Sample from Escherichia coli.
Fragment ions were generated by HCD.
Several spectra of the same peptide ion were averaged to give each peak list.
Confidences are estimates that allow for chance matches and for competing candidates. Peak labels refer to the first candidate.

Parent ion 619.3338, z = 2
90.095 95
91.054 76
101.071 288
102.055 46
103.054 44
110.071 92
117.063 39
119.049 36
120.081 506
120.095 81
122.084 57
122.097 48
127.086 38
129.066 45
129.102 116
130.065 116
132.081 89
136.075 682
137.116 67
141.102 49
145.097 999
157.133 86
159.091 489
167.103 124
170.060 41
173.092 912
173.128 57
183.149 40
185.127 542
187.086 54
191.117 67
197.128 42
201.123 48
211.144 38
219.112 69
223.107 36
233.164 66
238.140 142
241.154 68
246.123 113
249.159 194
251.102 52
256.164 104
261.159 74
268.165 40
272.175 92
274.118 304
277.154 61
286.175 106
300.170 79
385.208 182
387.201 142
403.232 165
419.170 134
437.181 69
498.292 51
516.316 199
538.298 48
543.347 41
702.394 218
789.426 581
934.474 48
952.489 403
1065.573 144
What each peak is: 145.097 [a2]; 173.092 [b2]; 136.075 [Imm-Y]; 789.426 [y6]; 185.127 [y1]; 120.081 [Imm-F]; 159.091 [Imm-W]; 952.489 [y7]; 274.118 [SW internal]; 702.394 [y5]; 516.316 [y4]; 249.159 [LY-CO internal]; 403.232 [y3]; 1065.573 [y8]; 387.201 [SWL internal]; 419.170 [YSW-H2O internal]; 246.123 [SW-CO internal]; 286.175 [b3]; 256.164 [y2]; 272.175 [WL-CO internal]; 300.170 [WL internal]; 261.159 [LF internal]; 219.112 [FA internal]; 437.181 [YSW internal]; 191.117 [FA-CO internal]; 233.164 [LF-CO internal]; 277.154 [LY internal]; 251.102 [YS internal]; 934.474 [y7-H2O]; 268.165 [b3-H2O]; 223.107 [YS-CO internal]
Putative peptide: TALYSWLFAR[Label:13C(6)15N(4)] - 0.99
Chemical formula: C54[13C]6H86N10[15N]4O14; Calculated mass: 1236.6531 Da; Share of listed intensity explained: 76%; Protein match: Glutamate--tRNA ligase (gltX, P04805); Position in protein: 22-31; Order not fixed by the main ion series: T1-A2